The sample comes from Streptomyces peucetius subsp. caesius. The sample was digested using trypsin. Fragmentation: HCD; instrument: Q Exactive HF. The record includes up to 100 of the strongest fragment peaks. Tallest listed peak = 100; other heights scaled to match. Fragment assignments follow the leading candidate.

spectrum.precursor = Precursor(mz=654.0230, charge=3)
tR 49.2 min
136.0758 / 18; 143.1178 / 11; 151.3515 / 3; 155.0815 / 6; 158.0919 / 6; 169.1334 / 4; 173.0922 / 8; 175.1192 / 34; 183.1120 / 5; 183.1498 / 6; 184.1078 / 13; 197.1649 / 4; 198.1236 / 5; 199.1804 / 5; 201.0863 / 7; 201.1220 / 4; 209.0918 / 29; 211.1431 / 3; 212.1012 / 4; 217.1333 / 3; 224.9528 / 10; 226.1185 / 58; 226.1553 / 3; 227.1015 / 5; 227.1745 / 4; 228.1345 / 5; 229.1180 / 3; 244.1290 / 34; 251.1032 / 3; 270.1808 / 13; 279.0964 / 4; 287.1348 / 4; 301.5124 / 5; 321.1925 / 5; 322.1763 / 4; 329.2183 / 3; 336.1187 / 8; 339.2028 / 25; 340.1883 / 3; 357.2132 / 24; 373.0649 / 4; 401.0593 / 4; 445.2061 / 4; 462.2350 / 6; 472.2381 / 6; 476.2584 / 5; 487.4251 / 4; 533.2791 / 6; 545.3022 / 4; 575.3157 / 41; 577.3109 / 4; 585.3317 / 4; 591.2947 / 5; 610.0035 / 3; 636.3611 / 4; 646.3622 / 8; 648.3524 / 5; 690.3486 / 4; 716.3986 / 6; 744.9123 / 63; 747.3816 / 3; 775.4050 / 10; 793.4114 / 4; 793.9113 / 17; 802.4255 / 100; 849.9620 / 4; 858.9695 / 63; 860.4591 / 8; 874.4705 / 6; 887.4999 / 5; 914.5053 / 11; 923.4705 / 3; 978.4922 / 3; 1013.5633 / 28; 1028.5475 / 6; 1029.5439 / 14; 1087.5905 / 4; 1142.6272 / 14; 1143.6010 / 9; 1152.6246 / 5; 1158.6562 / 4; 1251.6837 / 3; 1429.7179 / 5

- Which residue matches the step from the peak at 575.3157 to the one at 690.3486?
  Gap of 115.0329 observed, consistent with residue mass 115.0269 for aspartate (D).

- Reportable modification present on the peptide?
  Negative.

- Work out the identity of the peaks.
  175.1192 y1 +R, 462.2350 y4 +SAE, 575.3157 y5 +I, 690.3486 y6 +D, 1013.5633 y9 +PLL, 585.3317 y10++ +R, 716.3986 y12++ +YV, 744.9123 y13++ +G, 802.4255 y14++ +D, 858.9695 y15++ +L, 244.1290 b2 +DK, 357.2132 b3 +L, 472.2381 b4 +D, 158.0919 y1-NH3, 287.1348 y2-NH3, 445.2061 y4-NH3, 793.9113 y14-NH3++, 849.9620 y15-H2O++, 914.5053 y16-NH3++, 226.1185 b2-H2O, 227.1015 b2-NH3, 339.2028 b3-H2O, 340.1883 b3-NH3, 329.2183 a3, 648.3524 precursor-NH3+++, 173.0922 internal AE-CO, 183.1120 internal IS-H2O, 183.1498 internal PL-CO, 199.1804 internal LL-CO, 201.0863 internal AE, 201.1220 internal IS, 211.1431 internal PL, 227.1745 internal LL, 229.1180 internal LD, 336.1187 internal DGY, 476.2584 internal GYVR, 136.0758 immonium Y

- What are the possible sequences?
  DKLDGYVRPLLDISAER (confidence 0.99)

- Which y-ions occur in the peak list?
  y1, y4, y5, y6, y9, y10, y12, y13, y14 and y15.

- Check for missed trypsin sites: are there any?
  Yes; the enzyme missed 1, after K2.